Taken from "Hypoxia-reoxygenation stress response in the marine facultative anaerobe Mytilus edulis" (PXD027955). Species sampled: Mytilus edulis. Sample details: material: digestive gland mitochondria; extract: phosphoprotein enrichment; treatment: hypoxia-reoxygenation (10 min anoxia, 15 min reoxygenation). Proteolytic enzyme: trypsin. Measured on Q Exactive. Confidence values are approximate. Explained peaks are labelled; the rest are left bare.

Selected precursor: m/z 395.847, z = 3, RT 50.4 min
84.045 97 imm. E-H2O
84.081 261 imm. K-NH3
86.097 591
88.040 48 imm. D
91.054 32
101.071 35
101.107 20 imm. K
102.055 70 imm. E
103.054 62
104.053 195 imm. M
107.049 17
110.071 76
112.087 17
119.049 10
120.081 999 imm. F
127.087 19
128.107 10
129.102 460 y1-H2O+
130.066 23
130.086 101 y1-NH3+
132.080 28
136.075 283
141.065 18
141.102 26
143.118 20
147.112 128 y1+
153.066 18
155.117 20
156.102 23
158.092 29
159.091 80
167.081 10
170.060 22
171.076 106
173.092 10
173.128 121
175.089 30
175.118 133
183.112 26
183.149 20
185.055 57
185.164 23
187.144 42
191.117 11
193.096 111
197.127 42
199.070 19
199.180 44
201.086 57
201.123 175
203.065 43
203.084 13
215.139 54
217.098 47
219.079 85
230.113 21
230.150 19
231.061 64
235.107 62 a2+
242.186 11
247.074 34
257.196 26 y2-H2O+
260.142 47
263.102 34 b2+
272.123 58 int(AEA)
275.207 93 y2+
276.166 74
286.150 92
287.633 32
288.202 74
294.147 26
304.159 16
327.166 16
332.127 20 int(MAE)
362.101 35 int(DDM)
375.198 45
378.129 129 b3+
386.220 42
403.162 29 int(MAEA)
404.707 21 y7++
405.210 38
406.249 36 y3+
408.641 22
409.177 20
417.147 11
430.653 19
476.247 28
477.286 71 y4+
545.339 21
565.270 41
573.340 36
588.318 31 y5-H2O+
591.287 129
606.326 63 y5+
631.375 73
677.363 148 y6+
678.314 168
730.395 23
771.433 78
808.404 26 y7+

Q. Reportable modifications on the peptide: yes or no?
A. No, there is none to report.

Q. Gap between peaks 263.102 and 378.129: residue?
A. Peak-to-peak difference 115.027; matches aspartate (D), residue mass 115.027.

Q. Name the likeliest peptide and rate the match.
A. FDDMAEAMKK (confident)

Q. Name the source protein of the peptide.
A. YWHAB_Q_Z (MEDL_42393, A0A8S3TGS3), residues 22 to 31.

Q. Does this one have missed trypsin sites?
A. After K9; 1 in total.

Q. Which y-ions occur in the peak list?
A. y1, y2, y3, y4, y5, y6 and y7.

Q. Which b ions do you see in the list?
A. b2 and b3.